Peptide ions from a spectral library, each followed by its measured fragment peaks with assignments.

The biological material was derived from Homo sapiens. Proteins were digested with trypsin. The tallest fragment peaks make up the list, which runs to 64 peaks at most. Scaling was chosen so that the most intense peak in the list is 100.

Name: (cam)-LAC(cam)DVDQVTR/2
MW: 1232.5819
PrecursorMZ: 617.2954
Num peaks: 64
214.079 4
214.153 16 a2
242.149 14 b2
243.106 3
273.121 5
283.109 3
313.093 6
335.849 4
374.188 6 a3
375.131 3 internal-C(cam)DV
375.236 5 y3
402.176 4 b3
442.290 4
451.236 4
456.232 4
465.187 4
472.184 6
473.251 6
487.261 4
490.156 10 internal-C(cam)DVD
493.230 4
496.293 3
496.725 6 y8++
503.296 15 y4
508.263 4
517.205 4 b4
528.768 9
532.245 4 y9++
539.786 4
545.330 4
547.956 4
560.272 5
564.287 13
564.781 4
571.262 4
573.288 4
596.285 5
607.667 4
608.834 3
610.824 5
614.369 5
639.332 3
644.299 5
686.273 5
709.882 5
717.385 14 y6
718.382 17
720.369 4
720.411 4
731.734 4
832.359 4
832.415 31 y7
911.488 3
934.447 4
945.012 4
976.434 3
992.258 4
992.446 100 y8
992.581 5
1033.510 4
1063.483 56 y9
1063.532 4
1065.477 5
1074.472 5
Match probability: 0.85